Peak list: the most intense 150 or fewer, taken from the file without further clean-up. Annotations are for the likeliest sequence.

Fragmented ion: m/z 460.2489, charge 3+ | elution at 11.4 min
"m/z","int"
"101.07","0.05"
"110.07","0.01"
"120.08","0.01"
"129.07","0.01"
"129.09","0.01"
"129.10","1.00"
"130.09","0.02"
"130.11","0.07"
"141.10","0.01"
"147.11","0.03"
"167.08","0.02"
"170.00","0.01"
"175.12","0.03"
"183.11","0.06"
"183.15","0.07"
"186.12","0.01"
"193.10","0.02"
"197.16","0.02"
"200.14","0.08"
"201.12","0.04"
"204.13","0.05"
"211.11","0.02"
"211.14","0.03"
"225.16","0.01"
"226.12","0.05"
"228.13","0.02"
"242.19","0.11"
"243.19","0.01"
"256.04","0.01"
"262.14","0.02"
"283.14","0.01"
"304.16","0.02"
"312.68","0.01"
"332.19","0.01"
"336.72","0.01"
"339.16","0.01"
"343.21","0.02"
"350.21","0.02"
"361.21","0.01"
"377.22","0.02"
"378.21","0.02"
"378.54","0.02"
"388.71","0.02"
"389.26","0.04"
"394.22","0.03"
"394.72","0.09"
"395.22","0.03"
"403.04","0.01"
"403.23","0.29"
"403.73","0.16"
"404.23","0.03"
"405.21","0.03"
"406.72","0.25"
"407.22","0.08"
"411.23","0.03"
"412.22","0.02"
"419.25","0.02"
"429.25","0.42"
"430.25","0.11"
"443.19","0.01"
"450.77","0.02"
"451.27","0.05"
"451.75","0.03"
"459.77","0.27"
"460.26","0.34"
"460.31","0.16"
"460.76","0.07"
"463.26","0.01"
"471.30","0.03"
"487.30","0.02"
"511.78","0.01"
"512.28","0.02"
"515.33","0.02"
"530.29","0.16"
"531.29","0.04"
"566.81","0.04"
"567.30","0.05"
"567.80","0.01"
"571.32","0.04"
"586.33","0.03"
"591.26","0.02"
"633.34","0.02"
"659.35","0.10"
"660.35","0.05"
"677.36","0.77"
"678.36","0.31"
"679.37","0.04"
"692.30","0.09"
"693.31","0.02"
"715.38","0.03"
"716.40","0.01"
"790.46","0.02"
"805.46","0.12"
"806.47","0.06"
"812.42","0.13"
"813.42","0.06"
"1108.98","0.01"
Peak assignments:
| m/z | ion |
|---|---|
| 175.12 | y1 |
| 343.21 | y3 |
| 471.30 | y4 |
| 586.33 | y5 |
| 715.38 | y6 |
| 812.42 | y7 |
| 406.72 | y7²⁺ |
| 463.26 | y8²⁺ |
| 511.78 | y9²⁺ |
| 567.30 | b5 |
| 566.81 | y10-H2O²⁺ |
| 211.11 | b2-H2O |
| 339.16 | b3-H2O |
| 201.12 | a2 |
| 101.07 | immonium Q |
| 407.22 | y7²⁺ M+1 |
| 813.42 | y7 M+1 |
Candidate: EVQPIPEDKPAR
How sure: strong, 90%
Modified residues: none; Chemical formula: C60H99N17O20; Calculated monoisotopic mass: 1377.7252 Da; Precursor mass error: -0.3 ppm; Share of listed intensity explained: 13%; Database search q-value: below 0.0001; Source protein: RNA helicase (Amuc_0452, B2UNH8); Protein positions: 429-440; Order not shown by the fragments: E1-Q3, P10-A11

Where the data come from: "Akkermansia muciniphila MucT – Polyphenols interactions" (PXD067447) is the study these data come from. The specimen is from Akkermansia muciniphila ATCC BAA-835. Recorded for this sample: strain: MucT (ATCC BAA-835); material: cells; medium: basal medium; treatment: vehicle control; time: 12 h. The peptides result from digestion with trypsin. Acquisition: HCD on Orbitrap Exploris 480.